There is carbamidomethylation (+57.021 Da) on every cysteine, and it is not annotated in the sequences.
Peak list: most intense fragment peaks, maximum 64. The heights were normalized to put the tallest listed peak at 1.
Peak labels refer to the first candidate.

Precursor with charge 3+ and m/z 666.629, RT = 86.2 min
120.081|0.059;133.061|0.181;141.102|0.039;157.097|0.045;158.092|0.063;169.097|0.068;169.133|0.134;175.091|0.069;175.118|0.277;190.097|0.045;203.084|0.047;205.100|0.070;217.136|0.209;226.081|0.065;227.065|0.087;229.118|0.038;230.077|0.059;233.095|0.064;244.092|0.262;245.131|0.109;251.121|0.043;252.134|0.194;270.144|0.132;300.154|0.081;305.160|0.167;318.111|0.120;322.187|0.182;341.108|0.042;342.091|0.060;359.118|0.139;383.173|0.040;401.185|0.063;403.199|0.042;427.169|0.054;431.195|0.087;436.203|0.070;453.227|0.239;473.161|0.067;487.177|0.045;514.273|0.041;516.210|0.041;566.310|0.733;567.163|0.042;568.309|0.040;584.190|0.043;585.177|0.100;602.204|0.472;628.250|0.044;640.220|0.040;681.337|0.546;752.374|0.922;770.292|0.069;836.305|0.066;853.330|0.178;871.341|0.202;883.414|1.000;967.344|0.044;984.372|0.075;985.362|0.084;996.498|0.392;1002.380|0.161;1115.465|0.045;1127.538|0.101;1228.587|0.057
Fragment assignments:
Imm-F 120.081
internal PA-CO 141.102
y1-NH3 158.092
internal PA 169.097
internal MA-CO 175.091
y1 175.118
internal MA 203.084
internal TM-CO 205.100
internal ML-CO 217.136
b2-H2O 226.081
b2-NH3 227.065
internal DL 229.118
internal DN 230.077
internal TM 233.095
b2 244.092
internal ML 245.131
internal PAT-H2O 252.134
internal PAT 270.144
internal ADL 300.154
y2-NH3 305.160
internal MAD 318.111
y2 322.187
b3-H2O 341.108
b3-NH3 342.091
b3 359.118
internal PATM 401.185
internal LMAD 431.195
y3-NH3 436.203
y3 453.227
b4 473.161
internal QDNE 487.177
y4 566.310
b5-H2O 584.190
b5-NH3 585.177
b5 602.204
y5 681.337
y6 752.374
b7 770.292
b8-H2O 853.330
b8 871.341
y7 883.414
b9-H2O 984.372
b9-NH3 985.362
y8 996.498
b9 1002.380
b10 1115.465
y9 1127.538
y10 1228.587
Best candidate: DQDNEPATMLMADLMFR (99%)
Elemental formula: C83H132N22O29S3; Explained intensity: 90%; Backbone bonds with an ion: 14 of 16; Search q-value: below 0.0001; Observed mass: 1996.865 Da

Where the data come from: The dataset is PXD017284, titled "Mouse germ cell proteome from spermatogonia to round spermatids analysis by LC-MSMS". Source organism: Mus musculus. The sample: material: male germ cells; time: round spermatids; fraction: fraction 1. Proteins were cut into peptides with trypsin. These are HCD spectra acquired on Q Exactive HF.